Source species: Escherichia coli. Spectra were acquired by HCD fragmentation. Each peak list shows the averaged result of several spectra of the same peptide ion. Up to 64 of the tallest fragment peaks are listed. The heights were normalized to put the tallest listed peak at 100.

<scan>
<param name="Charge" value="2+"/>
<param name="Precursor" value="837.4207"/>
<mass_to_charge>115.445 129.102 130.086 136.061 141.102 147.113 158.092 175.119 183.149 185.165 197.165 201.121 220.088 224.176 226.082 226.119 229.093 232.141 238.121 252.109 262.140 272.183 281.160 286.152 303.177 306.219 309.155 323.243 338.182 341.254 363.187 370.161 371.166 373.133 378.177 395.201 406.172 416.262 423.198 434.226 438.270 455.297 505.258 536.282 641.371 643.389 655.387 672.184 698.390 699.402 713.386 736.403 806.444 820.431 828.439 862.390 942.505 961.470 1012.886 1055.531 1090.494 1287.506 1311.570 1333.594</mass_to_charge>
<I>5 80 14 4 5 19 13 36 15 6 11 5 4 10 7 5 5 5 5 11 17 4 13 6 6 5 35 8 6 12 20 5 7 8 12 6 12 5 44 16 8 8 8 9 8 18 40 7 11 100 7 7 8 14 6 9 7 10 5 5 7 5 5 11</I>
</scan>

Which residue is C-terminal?
That is lysine (K).

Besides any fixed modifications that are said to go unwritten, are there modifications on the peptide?
None to report.

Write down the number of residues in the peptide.
Residue count: 15.

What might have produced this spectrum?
{"KLVNEEVENNAATDK": 0.99}

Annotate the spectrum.
129.102 (y1-H2O); 130.086 (y1-NH3); 147.113 (y1); 224.176 (b2-H2O); 262.140 (y2); 323.243 (b3-H2O); 341.254 (b3); 363.187 (y3); 371.166 (internal NNAA); 373.133 (internal NEE); 434.226 (y4); 438.270 (b4-NH3); 455.297 (b4); 505.258 (y5); 713.386 (b6); 862.390 (y8); 961.470 (y9); 1055.531 (b9); 1090.494 (y10); 1333.594 (y12)

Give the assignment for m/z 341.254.
mz=341.254; ion=b3; description=the first 3 residues (KLV), charge 1+

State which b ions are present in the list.
b3, b4, b6 and b9.

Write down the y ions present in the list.
y1, y2, y3, y4, y5, y8, y9, y10 and y12.